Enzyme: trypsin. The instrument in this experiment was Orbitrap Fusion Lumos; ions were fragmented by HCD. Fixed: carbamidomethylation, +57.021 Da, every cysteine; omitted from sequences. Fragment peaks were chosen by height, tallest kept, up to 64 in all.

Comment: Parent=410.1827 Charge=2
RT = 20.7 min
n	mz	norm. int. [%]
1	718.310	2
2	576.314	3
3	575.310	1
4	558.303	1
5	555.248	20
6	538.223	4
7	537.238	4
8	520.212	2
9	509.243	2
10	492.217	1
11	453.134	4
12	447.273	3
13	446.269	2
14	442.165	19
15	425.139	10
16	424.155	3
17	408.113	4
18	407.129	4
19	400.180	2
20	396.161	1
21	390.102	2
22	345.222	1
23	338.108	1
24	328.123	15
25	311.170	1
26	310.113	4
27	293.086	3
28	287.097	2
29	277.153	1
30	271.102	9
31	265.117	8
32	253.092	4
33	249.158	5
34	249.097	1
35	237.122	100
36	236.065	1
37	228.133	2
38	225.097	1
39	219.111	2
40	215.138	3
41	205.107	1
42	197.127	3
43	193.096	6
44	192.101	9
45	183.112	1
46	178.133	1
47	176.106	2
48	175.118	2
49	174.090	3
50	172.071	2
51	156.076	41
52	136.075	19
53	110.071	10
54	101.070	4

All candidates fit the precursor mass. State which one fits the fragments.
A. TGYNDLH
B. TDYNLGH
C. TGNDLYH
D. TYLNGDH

D fits best.

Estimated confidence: almost certain
Fragment ions:
- y(1), 156.076
- y(2), 271.102
- y(3), 328.123
- y(4), 442.165
- y(5), 555.248
- y(6), 718.310
- b(2), 265.117
- y(2)-H2O, 253.092
- y(3)-H2O, 310.113
- y(4)-H2O, 424.155
- y(4)-NH3, 425.139
- y(5)-H2O, 537.238
- y(5)-NH3, 538.223
- a(2), 237.122
- internal NG, 172.071
- internal LN, 228.133
- internal YL-CO, 249.158
- internal YL, 277.153
- internal NGD, 287.097
- internal LNGD, 400.180
- imm(H), 110.071
- imm(Y), 136.075